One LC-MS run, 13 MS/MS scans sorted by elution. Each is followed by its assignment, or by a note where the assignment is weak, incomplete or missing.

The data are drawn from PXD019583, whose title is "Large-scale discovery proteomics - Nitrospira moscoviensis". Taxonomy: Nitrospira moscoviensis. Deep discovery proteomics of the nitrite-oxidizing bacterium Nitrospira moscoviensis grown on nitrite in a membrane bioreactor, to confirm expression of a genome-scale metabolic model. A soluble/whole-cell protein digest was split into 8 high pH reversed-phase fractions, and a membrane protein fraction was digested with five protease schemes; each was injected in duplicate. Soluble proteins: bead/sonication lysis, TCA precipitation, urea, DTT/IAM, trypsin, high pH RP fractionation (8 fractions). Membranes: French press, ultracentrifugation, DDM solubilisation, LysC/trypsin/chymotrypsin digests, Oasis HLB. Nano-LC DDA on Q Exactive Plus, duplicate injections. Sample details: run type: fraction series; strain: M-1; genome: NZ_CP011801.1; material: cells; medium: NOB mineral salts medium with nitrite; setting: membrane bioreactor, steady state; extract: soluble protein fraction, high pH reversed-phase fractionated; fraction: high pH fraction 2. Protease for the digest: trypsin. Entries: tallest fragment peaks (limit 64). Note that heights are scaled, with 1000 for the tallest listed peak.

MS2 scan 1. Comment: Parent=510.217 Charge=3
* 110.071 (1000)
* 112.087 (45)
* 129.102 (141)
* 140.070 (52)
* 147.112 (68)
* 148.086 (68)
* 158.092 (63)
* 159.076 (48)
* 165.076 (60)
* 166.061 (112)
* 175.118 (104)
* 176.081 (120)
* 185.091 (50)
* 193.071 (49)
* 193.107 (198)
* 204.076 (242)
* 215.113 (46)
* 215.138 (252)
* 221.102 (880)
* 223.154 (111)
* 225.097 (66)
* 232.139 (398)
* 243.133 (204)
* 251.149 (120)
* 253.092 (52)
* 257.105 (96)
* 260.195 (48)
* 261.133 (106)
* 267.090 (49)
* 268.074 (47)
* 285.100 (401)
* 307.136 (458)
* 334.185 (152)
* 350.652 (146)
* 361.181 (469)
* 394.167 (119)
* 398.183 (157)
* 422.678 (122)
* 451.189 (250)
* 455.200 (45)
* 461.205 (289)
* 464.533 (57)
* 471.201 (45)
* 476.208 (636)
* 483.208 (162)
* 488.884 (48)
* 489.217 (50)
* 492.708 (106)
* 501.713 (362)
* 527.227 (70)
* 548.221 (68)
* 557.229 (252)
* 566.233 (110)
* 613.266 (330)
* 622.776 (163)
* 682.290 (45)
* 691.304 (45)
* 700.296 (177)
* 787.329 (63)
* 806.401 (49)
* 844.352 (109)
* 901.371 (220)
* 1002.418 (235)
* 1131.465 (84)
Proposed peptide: M[+15.9949]HLETGGSSHDEGR - 0.99
What each peak is:
* 110.071 (1000) <immonium H>
* 112.087 (45) <immonium R-NH3>
* 129.102 (141) <?>
* 140.070 (52) <?>
* 147.112 (68) <?>
* 148.086 (68) <?>
* 158.092 (63) <y1-NH3>
* 159.076 (48) <TG internal>
* 165.076 (60) <?>
* 166.061 (112) <?>
* 175.118 (104) <y1>
* 176.081 (120) <?>
* 185.091 (50) <?>
* 193.071 (49) <?>
* 193.107 (198) <?>
* 204.076 (242) <?>
* 215.113 (46) <y2-NH3>
* 215.138 (252) <LE-CO internal>
* 221.102 (880) <b2-CH4SO>
* 223.154 (111) <HL-CO internal>
* 225.097 (66) <SH internal>
* 232.139 (398) <y2>
* 243.133 (204) <LE internal>
* 251.149 (120) <HL internal>
* 253.092 (52) <HD internal>
* 257.105 (96) <a2>
* 260.195 (48) <?>
* 261.133 (106) <?>
* 267.090 (49) <b2-H2O>
* 268.074 (47) <?>
* 285.100 (401) <b2>
* 307.136 (458) <y5 2+>
* 334.185 (152) <b3-CH4SO>
* 350.652 (146) <y6 2+>
* 361.181 (469) <y3>
* 394.167 (119) <y7 2+>
* 398.183 (157) <b3>
* 422.678 (122) <y8 2+>
* 451.189 (250) <y9 2+>
* 455.200 (45) <?>
* 461.205 (289) <y13 3+>
* 464.533 (57) <?>
* 471.201 (45) <?>
* 476.208 (636) <y4>
* 483.208 (162) <?>
* 488.884 (48) <parent-CH4SO 3+>
* 489.217 (50) <parent-CH4SO 3+ isotope>
* 492.708 (106) <y10-H2O 2+>
* 501.713 (362) <y10 2+>
* 527.227 (70) <b4>
* 548.221 (68) <?>
* 557.229 (252) <y11-H2O 2+>
* 566.233 (110) <y11 2+>
* 613.266 (330) <y5>
* 622.776 (163) <y12 2+>
* 682.290 (45) <y6-H2O>
* 691.304 (45) <y13 2+>
* 700.296 (177) <y6>
* 787.329 (63) <y7>
* 806.401 (49) <?>
* 844.352 (109) <y8>
* 901.371 (220) <y9>
* 1002.418 (235) <y10>
* 1131.465 (84) <y11>

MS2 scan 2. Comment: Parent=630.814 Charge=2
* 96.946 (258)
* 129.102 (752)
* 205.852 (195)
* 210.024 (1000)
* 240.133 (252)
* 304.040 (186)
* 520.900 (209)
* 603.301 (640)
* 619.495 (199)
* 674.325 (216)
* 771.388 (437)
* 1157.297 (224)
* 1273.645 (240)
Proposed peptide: KETMPAPSGSGAK - 0.60
What each peak is:
* 96.946 (258) <?>
* 129.102 (752) <y1-H2O>
* 205.852 (195) <?>
* 210.024 (1000) <?>
* 240.133 (252) <b2-H2O>
* 304.040 (186) <?>
* 520.900 (209) <?>
* 603.301 (640) <y7>
* 619.495 (199) <?>
* 674.325 (216) <?>
* 771.388 (437) <y9>
* 1157.297 (224) <?>
* 1273.645 (240) <?>

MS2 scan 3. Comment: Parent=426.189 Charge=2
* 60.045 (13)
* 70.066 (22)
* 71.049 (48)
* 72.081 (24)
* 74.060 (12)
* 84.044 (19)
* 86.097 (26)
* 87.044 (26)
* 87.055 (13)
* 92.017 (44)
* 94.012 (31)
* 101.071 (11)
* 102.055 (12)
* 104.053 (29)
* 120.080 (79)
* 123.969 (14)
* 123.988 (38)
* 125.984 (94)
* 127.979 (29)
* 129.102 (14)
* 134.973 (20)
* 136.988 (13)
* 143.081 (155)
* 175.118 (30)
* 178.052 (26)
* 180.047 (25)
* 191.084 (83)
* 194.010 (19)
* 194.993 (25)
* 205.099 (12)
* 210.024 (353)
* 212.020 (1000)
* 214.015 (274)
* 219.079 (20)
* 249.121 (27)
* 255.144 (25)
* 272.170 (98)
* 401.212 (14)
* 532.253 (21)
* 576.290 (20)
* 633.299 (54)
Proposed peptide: SMTMEPR - 0.90
What each peak is:
* 60.045 (13) <a1>
* 70.066 (22) <immonium P>
* 71.049 (48) <?>
* 72.081 (24) <?>
* 74.060 (12) <immonium T>
* 84.044 (19) <immonium E-H2O>
* 86.097 (26) <?>
* 87.044 (26) <?>
* 87.055 (13) <?>
* 92.017 (44) <?>
* 94.012 (31) <?>
* 101.071 (11) <?>
* 102.055 (12) <immonium E>
* 104.053 (29) <immonium M>
* 120.080 (79) <?>
* 123.969 (14) <?>
* 123.988 (38) <?>
* 125.984 (94) <?>
* 127.979 (29) <?>
* 129.102 (14) <?>
* 134.973 (20) <?>
* 136.988 (13) <?>
* 143.081 (155) <?>
* 175.118 (30) <y1>
* 178.052 (26) <?>
* 180.047 (25) <?>
* 191.084 (83) <a2>
* 194.010 (19) <?>
* 194.993 (25) <?>
* 205.099 (12) <?>
* 210.024 (353) <?>
* 212.020 (1000) <?>
* 214.015 (274) <?>
* 219.079 (20) <b2>
* 249.121 (27) <?>
* 255.144 (25) <y2-NH3>
* 272.170 (98) <y2>
* 401.212 (14) <y3>
* 532.253 (21) <y4>
* 576.290 (20) <?>
* 633.299 (54) <y5>

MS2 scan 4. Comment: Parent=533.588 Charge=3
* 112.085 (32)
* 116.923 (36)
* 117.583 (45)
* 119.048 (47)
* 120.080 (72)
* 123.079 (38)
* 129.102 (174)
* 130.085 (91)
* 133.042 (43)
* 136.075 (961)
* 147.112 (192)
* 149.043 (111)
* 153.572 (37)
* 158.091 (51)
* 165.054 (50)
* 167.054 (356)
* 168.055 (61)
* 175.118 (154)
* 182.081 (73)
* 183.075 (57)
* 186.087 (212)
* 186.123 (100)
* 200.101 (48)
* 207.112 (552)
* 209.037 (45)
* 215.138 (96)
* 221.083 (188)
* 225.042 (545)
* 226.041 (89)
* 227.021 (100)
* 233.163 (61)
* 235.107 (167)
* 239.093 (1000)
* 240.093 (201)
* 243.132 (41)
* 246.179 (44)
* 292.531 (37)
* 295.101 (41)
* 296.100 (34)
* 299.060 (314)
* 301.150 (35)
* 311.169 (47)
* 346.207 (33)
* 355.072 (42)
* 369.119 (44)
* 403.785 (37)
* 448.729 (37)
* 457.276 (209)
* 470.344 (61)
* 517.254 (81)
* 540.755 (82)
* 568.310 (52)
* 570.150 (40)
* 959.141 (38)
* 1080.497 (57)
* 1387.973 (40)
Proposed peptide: AYANVDNQHEPNVK - 0.90
What each peak is:
* 112.085 (32) <?>
* 116.923 (36) <?>
* 117.583 (45) <?>
* 119.048 (47) <?>
* 120.080 (72) <?>
* 123.079 (38) <?>
* 129.102 (174) <y1-H2O>
* 130.085 (91) <y1-NH3>
* 133.042 (43) <?>
* 136.075 (961) <immonium Y>
* 147.112 (192) <y1>
* 149.043 (111) <?>
* 153.572 (37) <?>
* 158.091 (51) <?>
* 165.054 (50) <?>
* 167.054 (356) <?>
* 168.055 (61) <?>
* 175.118 (154) <?>
* 182.081 (73) <?>
* 183.075 (57) <?>
* 186.087 (212) <?>
* 186.123 (100) <?>
* 200.101 (48) <?>
* 207.112 (552) <a2>
* 209.037 (45) <?>
* 215.138 (96) <?>
* 221.083 (188) <?>
* 225.042 (545) <?>
* 226.041 (89) <?>
* 227.021 (100) <?>
* 233.163 (61) <?>
* 235.107 (167) <b2>
* 239.093 (1000) <?>
* 240.093 (201) <?>
* 243.132 (41) <?>
* 246.179 (44) <y2>
* 292.531 (37) <?>
* 295.101 (41) <?>
* 296.100 (34) <?>
* 299.060 (314) <?>
* 301.150 (35) <?>
* 311.169 (47) <PNV internal>
* 346.207 (33) <?>
* 355.072 (42) <?>
* 369.119 (44) <?>
* 403.785 (37) <?>
* 448.729 (37) <?>
* 457.276 (209) <y4>
* 470.344 (61) <?>
* 517.254 (81) <?>
* 540.755 (82) <y9 2+>
* 568.310 (52) <y5-H2O>
* 570.150 (40) <?>
* 959.141 (38) <?>
* 1080.497 (57) <y9>
* 1387.973 (40) <?>

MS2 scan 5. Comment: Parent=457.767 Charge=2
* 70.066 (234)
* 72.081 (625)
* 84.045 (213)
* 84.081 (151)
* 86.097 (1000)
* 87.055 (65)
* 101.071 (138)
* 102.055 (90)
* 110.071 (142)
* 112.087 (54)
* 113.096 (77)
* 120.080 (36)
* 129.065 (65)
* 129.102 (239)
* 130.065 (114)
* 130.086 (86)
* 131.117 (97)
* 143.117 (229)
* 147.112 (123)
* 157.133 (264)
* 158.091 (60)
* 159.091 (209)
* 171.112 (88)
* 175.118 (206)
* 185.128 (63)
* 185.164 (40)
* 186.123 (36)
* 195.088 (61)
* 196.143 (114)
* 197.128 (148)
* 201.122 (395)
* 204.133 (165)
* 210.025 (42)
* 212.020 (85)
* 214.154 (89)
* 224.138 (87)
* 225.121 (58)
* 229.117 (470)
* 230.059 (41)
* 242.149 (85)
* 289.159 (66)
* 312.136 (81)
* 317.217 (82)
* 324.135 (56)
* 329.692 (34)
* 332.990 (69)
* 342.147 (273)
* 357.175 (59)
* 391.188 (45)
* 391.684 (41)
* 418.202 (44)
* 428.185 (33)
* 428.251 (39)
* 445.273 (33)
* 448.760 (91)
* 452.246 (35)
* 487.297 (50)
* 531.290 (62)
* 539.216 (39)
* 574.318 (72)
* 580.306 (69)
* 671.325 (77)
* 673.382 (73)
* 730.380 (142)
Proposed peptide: QLVEQLGK - 0.99
What each peak is:
* 70.066 (234) <?>
* 72.081 (625) <immonium V>
* 84.045 (213) <immonium E-H2O>
* 84.081 (151) <immonium K-NH3>
* 86.097 (1000) <immonium L/I>
* 87.055 (65) <?>
* 101.071 (138) <a1>
* 102.055 (90) <immonium E>
* 110.071 (142) <?>
* 112.087 (54) <?>
* 113.096 (77) <?>
* 120.080 (36) <?>
* 129.065 (65) <?>
* 129.102 (239) <y1-H2O>
* 130.065 (114) <?>
* 130.086 (86) <y1-NH3>
* 131.117 (97) <?>
* 143.117 (229) <?>
* 147.112 (123) <y1>
* 157.133 (264) <?>
* 158.091 (60) <?>
* 159.091 (209) <?>
* 171.112 (88) <?>
* 175.118 (206) <?>
* 185.128 (63) <?>
* 185.164 (40) <?>
* 186.123 (36) <y2-H2O>
* 195.088 (61) <?>
* 196.143 (114) <?>
* 197.128 (148) <?>
* 201.122 (395) <?>
* 204.133 (165) <y2>
* 210.025 (42) <?>
* 212.020 (85) <?>
* 214.154 (89) <a2>
* 224.138 (87) <b2-H2O>
* 225.121 (58) <b2-NH3>
* 229.117 (470) <?>
* 230.059 (41) <?>
* 242.149 (85) <b2>
* 289.159 (66) <?>
* 312.136 (81) <?>
* 317.217 (82) <y3>
* 324.135 (56) <?>
* 329.692 (34) <?>
* 332.990 (69) <?>
* 342.147 (273) <?>
* 357.175 (59) <VEQ internal>
* 391.188 (45) <?>
* 391.684 (41) <?>
* 418.202 (44) <?>
* 428.185 (33) <?>
* 428.251 (39) <y4-NH3>
* 445.273 (33) <y4>
* 448.760 (91) <parent-H2O 2+>
* 452.246 (35) <b4-H2O>
* 487.297 (50) <?>
* 531.290 (62) <?>
* 539.216 (39) <?>
* 574.318 (72) <y5>
* 580.306 (69) <b5-H2O>
* 671.325 (77) <?>
* 673.382 (73) <y6>
* 730.380 (142) <?>

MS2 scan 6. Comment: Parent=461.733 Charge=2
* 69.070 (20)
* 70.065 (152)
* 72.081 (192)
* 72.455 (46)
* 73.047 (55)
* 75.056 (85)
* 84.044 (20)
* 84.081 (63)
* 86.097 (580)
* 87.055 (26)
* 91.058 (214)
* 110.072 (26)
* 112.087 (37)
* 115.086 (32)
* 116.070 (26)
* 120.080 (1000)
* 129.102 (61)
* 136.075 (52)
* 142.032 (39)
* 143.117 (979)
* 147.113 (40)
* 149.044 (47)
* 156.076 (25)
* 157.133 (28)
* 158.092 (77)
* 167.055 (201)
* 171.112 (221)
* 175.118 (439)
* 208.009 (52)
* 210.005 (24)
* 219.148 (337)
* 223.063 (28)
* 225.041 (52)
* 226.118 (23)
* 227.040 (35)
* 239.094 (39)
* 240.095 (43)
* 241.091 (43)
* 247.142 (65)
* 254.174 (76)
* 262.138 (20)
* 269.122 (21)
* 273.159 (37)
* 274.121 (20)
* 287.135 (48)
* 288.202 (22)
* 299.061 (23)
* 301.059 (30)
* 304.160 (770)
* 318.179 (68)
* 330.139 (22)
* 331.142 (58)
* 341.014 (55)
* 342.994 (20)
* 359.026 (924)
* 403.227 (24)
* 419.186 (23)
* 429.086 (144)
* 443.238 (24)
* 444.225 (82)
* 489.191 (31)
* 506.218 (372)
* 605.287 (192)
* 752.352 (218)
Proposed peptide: GIFVSDER - 0.99
What each peak is:
* 69.070 (20) <?>
* 70.065 (152) <?>
* 72.081 (192) <immonium V>
* 72.455 (46) <?>
* 73.047 (55) <?>
* 75.056 (85) <?>
* 84.044 (20) <immonium E-H2O>
* 84.081 (63) <?>
* 86.097 (580) <immonium L/I>
* 87.055 (26) <?>
* 91.058 (214) <?>
* 110.072 (26) <?>
* 112.087 (37) <immonium R-NH3>
* 115.086 (32) <?>
* 116.070 (26) <?>
* 120.080 (1000) <immonium F>
* 129.102 (61) <?>
* 136.075 (52) <?>
* 142.032 (39) <?>
* 143.117 (979) <a2>
* 147.113 (40) <?>
* 149.044 (47) <?>
* 156.076 (25) <?>
* 157.133 (28) <?>
* 158.092 (77) <y1-NH3>
* 167.055 (201) <?>
* 171.112 (221) <b2>
* 175.118 (439) <y1>
* 208.009 (52) <?>
* 210.005 (24) <?>
* 219.148 (337) <FV-CO internal>
* 223.063 (28) <?>
* 225.041 (52) <?>
* 226.118 (23) <?>
* 227.040 (35) <?>
* 239.094 (39) <?>
* 240.095 (43) <?>
* 241.091 (43) <?>
* 247.142 (65) <FV internal>
* 254.174 (76) <?>
* 262.138 (20) <?>
* 269.122 (21) <?>
* 273.159 (37) <?>
* 274.121 (20) <?>
* 287.135 (48) <y2-NH3>
* 288.202 (22) <?>
* 299.061 (23) <?>
* 301.059 (30) <?>
* 304.160 (770) <y2>
* 318.179 (68) <b3>
* 330.139 (22) <?>
* 331.142 (58) <?>
* 341.014 (55) <?>
* 342.994 (20) <?>
* 359.026 (924) <?>
* 403.227 (24) <?>
* 419.186 (23) <y3>
* 429.086 (144) <?>
* 443.238 (24) <?>
* 444.225 (82) <?>
* 489.191 (31) <y4-NH3>
* 506.218 (372) <y4>
* 605.287 (192) <y5>
* 752.352 (218) <y6>

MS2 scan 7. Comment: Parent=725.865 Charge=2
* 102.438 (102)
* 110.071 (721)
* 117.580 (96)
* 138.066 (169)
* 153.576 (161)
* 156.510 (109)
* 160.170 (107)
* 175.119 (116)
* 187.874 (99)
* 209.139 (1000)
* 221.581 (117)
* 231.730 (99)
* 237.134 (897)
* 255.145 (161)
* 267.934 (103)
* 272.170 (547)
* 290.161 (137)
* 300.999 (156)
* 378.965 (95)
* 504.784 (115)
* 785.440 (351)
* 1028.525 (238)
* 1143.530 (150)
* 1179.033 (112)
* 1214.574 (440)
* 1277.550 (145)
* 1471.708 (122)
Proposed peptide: HVADQDGLTIEPR - 0.90
What each peak is:
* 102.438 (102) <?>
* 110.071 (721) <immonium H>
* 117.580 (96) <?>
* 138.066 (169) <?>
* 153.576 (161) <?>
* 156.510 (109) <?>
* 160.170 (107) <?>
* 175.119 (116) <y1>
* 187.874 (99) <?>
* 209.139 (1000) <a2>
* 221.581 (117) <?>
* 231.730 (99) <?>
* 237.134 (897) <b2>
* 255.145 (161) <y2-NH3>
* 267.934 (103) <?>
* 272.170 (547) <y2>
* 290.161 (137) <b3-H2O>
* 300.999 (156) <?>
* 378.965 (95) <?>
* 504.784 (115) <?>
* 785.440 (351) <y7>
* 1028.525 (238) <y9>
* 1143.530 (150) <?>
* 1179.033 (112) <?>
* 1214.574 (440) <y11>
* 1277.550 (145) <?>
* 1471.708 (122) <?>

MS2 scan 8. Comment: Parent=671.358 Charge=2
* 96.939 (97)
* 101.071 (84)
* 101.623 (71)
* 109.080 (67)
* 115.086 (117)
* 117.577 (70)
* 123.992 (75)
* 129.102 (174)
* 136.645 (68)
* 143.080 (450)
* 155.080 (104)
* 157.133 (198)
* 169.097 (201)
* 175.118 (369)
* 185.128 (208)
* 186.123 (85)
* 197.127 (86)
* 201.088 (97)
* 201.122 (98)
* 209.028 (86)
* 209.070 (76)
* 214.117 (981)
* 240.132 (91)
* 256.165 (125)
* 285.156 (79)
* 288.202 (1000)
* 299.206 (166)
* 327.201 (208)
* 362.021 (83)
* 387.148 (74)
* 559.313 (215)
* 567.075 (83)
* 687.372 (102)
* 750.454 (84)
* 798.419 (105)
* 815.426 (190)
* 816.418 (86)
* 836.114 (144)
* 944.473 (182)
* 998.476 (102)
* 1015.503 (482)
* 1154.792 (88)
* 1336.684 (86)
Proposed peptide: AAALAEQQGVDIR - 0.99
What each peak is:
* 96.939 (97) <?>
* 101.071 (84) <immonium Q>
* 101.623 (71) <?>
* 109.080 (67) <?>
* 115.086 (117) <a2>
* 117.577 (70) <?>
* 123.992 (75) <?>
* 129.102 (174) <?>
* 136.645 (68) <?>
* 143.080 (450) <b2>
* 155.080 (104) <?>
* 157.133 (198) <AL-CO internal>
* 169.097 (201) <?>
* 175.118 (369) <y1>
* 185.128 (208) <AL internal>
* 186.123 (85) <a3>
* 197.127 (86) <?>
* 201.088 (97) <AE internal>
* 201.122 (98) <?>
* 209.028 (86) <?>
* 209.070 (76) <?>
* 214.117 (981) <b3>
* 240.132 (91) <?>
* 256.165 (125) <AAL internal>
* 285.156 (79) <QGV internal>
* 288.202 (1000) <y2>
* 299.206 (166) <a4>
* 327.201 (208) <b4>
* 362.021 (83) <?>
* 387.148 (74) <?>
* 559.313 (215) <y5>
* 567.075 (83) <?>
* 687.372 (102) <y6>
* 750.454 (84) <?>
* 798.419 (105) <?>
* 815.426 (190) <y7>
* 816.418 (86) <?>
* 836.114 (144) <?>
* 944.473 (182) <y8>
* 998.476 (102) <y9-NH3>
* 1015.503 (482) <y9>
* 1154.792 (88) <?>
* 1336.684 (86) <?>

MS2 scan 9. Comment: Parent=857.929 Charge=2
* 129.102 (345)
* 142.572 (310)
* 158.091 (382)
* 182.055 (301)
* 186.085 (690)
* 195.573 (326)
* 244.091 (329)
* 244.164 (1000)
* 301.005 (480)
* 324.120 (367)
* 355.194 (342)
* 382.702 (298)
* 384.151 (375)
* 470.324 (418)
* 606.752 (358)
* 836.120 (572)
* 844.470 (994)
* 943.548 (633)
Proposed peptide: NASENQQVSLTGIEPK - 0.90
What each peak is:
* 129.102 (345) <y1-H2O>
* 142.572 (310) <?>
* 158.091 (382) <a2>
* 182.055 (301) <?>
* 186.085 (690) <b2>
* 195.573 (326) <?>
* 244.091 (329) <EN internal>
* 244.164 (1000) <y2>
* 301.005 (480) <?>
* 324.120 (367) <?>
* 355.194 (342) <y3-H2O>
* 382.702 (298) <?>
* 384.151 (375) <b4-H2O>
* 470.324 (418) <?>
* 606.752 (358) <?>
* 836.120 (572) <?>
* 844.470 (994) <y8>
* 943.548 (633) <y9>

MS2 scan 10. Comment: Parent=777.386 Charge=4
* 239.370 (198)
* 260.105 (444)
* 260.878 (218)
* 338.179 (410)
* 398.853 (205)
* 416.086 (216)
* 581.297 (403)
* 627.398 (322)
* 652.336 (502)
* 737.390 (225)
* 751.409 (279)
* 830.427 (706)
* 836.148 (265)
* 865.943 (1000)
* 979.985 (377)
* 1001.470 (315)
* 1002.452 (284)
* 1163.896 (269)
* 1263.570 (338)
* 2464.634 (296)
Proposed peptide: SHLWGGVTYFDIAGERPGEFIAQTLADR - 0.90
What each peak is:
* 239.370 (198) <?>
* 260.105 (444) <?>
* 260.878 (218) <?>
* 338.179 (410) <b3>
* 398.853 (205) <?>
* 416.086 (216) <?>
* 581.297 (403) <?>
* 627.398 (322) <?>
* 652.336 (502) <?>
* 737.390 (225) <y13 2+>
* 751.409 (279) <?>
* 830.427 (706) <y15 2+>
* 836.148 (265) <?>
* 865.943 (1000) <y16 2+>
* 979.985 (377) <y18 2+>
* 1001.470 (315) <b9>
* 1002.452 (284) <?>
* 1163.896 (269) <?>
* 1263.570 (338) <b11>
* 2464.634 (296) <?>

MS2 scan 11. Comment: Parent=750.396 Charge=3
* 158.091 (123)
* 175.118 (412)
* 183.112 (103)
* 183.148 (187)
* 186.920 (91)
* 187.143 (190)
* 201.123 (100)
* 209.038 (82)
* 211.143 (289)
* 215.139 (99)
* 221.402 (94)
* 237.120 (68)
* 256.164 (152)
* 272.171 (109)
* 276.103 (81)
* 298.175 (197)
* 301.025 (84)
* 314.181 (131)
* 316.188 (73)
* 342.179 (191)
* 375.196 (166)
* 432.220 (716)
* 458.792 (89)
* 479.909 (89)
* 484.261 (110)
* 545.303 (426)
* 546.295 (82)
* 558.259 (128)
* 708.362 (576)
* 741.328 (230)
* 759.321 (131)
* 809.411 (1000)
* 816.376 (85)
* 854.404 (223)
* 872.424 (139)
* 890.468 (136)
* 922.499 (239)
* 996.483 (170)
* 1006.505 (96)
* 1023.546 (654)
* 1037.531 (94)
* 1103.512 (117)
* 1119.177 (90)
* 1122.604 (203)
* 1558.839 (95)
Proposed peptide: AALPLMTDGGSIVTLTYLGAER - 0.90
What each peak is:
* 158.091 (123) <y1-NH3>
* 175.118 (412) <y1>
* 183.112 (103) <SI-H2O internal>
* 183.148 (187) <LP-CO internal>
* 186.920 (91) <?>
* 187.143 (190) <TL-CO internal>
* 201.123 (100) <SI internal>
* 209.038 (82) <?>
* 211.143 (289) <LP internal>
* 215.139 (99) <TL internal>
* 221.402 (94) <?>
* 237.120 (68) <?>
* 256.164 (152) <b3>
* 272.171 (109) <?>
* 276.103 (81) <?>
* 298.175 (197) <?>
* 301.025 (84) <?>
* 314.181 (131) <?>
* 316.188 (73) <?>
* 342.179 (191) <?>
* 375.196 (166) <y3>
* 432.220 (716) <y4>
* 458.792 (89) <?>
* 479.909 (89) <?>
* 484.261 (110) <?>
* 545.303 (426) <y5>
* 546.295 (82) <?>
* 558.259 (128) <PLMTD internal>
* 708.362 (576) <y6>
* 741.328 (230) <?>
* 759.321 (131) <?>
* 809.411 (1000) <y7>
* 816.376 (85) <?>
* 854.404 (223) <?>
* 872.424 (139) <?>
* 890.468 (136) <?>
* 922.499 (239) <y8>
* 996.483 (170) <b11-H2O>
* 1006.505 (96) <y9-NH3>
* 1023.546 (654) <y9>
* 1037.531 (94) <?>
* 1103.512 (117) <?>
* 1119.177 (90) <?>
* 1122.604 (203) <y10>
* 1558.839 (95) <?>

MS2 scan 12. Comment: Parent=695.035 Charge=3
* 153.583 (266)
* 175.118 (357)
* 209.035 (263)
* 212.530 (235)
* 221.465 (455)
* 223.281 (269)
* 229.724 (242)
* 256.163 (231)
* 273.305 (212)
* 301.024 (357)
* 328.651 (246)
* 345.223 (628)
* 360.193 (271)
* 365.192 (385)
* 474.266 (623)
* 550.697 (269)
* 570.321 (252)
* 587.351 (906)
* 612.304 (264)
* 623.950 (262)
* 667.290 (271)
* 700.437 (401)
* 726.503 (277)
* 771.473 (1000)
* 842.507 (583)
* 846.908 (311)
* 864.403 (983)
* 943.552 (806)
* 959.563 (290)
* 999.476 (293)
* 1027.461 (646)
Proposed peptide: LNHPEAMAYLTAAILEGIR - 0.99
What each peak is:
* 153.583 (266) <?>
* 175.118 (357) <y1>
* 209.035 (263) <?>
* 212.530 (235) <?>
* 221.465 (455) <?>
* 223.281 (269) <?>
* 229.724 (242) <?>
* 256.163 (231) <AAI internal>
* 273.305 (212) <?>
* 301.024 (357) <?>
* 328.651 (246) <?>
* 345.223 (628) <y3>
* 360.193 (271) <?>
* 365.192 (385) <b3>
* 474.266 (623) <y4>
* 550.697 (269) <?>
* 570.321 (252) <y5-NH3>
* 587.351 (906) <y5>
* 612.304 (264) <b11-H2O 2+>
* 623.950 (262) <?>
* 667.290 (271) <?>
* 700.437 (401) <y6>
* 726.503 (277) <?>
* 771.473 (1000) <y7>
* 842.507 (583) <y8>
* 846.908 (311) <?>
* 864.403 (983) <b8>
* 943.552 (806) <y9>
* 959.563 (290) <?>
* 999.476 (293) <?>
* 1027.461 (646) <b9>

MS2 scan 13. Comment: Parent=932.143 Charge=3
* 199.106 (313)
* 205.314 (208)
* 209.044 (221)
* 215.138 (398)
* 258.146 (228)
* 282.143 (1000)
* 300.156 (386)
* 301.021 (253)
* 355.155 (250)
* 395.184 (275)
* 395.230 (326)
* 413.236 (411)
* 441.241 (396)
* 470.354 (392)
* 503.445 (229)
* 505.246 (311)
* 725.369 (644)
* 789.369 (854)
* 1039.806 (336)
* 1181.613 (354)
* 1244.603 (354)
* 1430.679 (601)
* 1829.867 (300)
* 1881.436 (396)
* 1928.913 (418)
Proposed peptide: AGVPTTLLLTSFYWDNLIHFGM[+15.9949]GPK - 0.60
What each peak is:
* 199.106 (313) <?>
* 205.314 (208) <?>
* 209.044 (221) <?>
* 215.138 (398) <?>
* 258.146 (228) <?>
* 282.143 (1000) <PTT-H2O internal>
* 300.156 (386) <PTT internal>
* 301.021 (253) <?>
* 355.155 (250) <?>
* 395.184 (275) <y7 2+>
* 395.230 (326) <?>
* 413.236 (411) <PTTL internal>
* 441.241 (396) <y5-CH4SO>
* 470.354 (392) <?>
* 503.445 (229) <?>
* 505.246 (311) <y5>
* 725.369 (644) <y7-CH4SO>
* 789.369 (854) <y7>
* 1039.806 (336) <?>
* 1181.613 (354) <?>
* 1244.603 (354) <y11>
* 1430.679 (601) <y12>
* 1829.867 (300) <?>
* 1881.436 (396) <?>
* 1928.913 (418) <y16>